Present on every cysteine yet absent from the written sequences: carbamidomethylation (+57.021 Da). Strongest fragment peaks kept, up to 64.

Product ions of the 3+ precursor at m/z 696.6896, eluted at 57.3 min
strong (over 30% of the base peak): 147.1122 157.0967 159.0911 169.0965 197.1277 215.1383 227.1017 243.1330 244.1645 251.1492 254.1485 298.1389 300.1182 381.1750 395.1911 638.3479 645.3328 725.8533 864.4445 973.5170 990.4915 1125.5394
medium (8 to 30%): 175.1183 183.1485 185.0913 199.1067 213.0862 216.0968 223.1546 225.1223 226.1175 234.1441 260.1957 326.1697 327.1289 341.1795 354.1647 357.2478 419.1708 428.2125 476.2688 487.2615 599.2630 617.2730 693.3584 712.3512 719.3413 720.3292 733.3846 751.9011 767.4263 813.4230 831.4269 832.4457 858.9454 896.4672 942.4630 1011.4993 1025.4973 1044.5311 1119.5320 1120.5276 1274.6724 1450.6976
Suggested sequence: SPDKPLPEVNDEYKDTLK
Match confidence: near certain, 99%
PTMs: none
Formula: C92H146N22O33
Theoretical neutral mass: 2087.0423 Da
Bond coverage: 12 of 17
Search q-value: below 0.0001
Taxon: Sparus aurata
Order not shown by the fragments: S1-P2, P5-L6, P7-E8, Y13-K14, D15-T16
Labelled peaks:
  147.1122 y1
  260.1957 y2
  476.2688 y4
  767.4263 y6
  896.4672 y7
  1011.4993 y8
  1125.5394 y9
  1450.6976 y12
  725.8533 y12++
  185.0913 b2
  300.1182 b3
  428.2125 b4
  638.3479 b6
  864.4445 b8
  157.0967 a2
  326.1697 int. PEV
  341.1795 int. PDK

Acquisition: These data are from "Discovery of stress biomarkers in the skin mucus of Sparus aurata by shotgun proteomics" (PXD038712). The biological source of the sample is Sparus aurata. Conditions of this sample: material: skin mucus; treatment: hypoxia. Protein cleavage by trypsin. The measurements were made on Q Exactive.